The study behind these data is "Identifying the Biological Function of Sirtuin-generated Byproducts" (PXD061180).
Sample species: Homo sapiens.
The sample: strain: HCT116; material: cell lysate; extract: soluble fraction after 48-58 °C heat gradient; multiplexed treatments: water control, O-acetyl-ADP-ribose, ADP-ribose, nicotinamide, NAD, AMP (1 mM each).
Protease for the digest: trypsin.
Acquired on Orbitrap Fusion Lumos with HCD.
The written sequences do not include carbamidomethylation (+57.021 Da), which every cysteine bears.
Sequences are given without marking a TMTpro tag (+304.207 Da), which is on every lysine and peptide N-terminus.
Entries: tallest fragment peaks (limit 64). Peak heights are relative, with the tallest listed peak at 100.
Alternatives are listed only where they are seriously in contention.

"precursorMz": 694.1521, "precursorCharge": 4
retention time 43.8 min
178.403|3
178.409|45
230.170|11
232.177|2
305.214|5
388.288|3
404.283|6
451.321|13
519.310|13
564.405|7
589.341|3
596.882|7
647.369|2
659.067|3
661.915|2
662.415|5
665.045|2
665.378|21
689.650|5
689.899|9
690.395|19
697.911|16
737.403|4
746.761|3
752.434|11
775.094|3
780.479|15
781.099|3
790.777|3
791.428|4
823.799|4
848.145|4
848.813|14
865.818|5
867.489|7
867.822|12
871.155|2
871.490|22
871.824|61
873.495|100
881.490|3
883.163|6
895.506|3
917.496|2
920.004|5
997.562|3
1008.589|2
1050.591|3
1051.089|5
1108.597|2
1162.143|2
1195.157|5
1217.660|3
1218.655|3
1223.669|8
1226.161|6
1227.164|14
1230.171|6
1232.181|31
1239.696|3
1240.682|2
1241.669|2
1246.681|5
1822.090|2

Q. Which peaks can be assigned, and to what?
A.
tag ion	305.214
b(1)	404.283
y(1)	451.321
b(2)	519.310
y(2)	564.405
b(10)(3+)	589.341
b(5)(2+)	596.882
b(3)	647.369
b(12)(3+)	665.378
precursor-H2O(4+)	689.650
precursor-NH3(4+)	689.899
y(9)(2+)	690.395
b(7)(2+)	697.911
b(14)(3+)	737.403
y(14)(3+)	752.434
b(15)(3+)	775.094
y(4)	780.479
y(15)(3+)	790.777
y(11)(2+)	791.428
y(5)	895.506
b(12)(2+)	997.562
y(6)	1008.589
b(15)(2+)	1162.143

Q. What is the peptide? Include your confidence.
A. VDQLKSDQSRLDSELK
Reliability: secure

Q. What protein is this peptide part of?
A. Keratin, type II cytoskeletal 1 (KRT1, P04264), residues 242 to 257.

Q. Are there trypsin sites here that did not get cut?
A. 2 missed, following K5 and R10.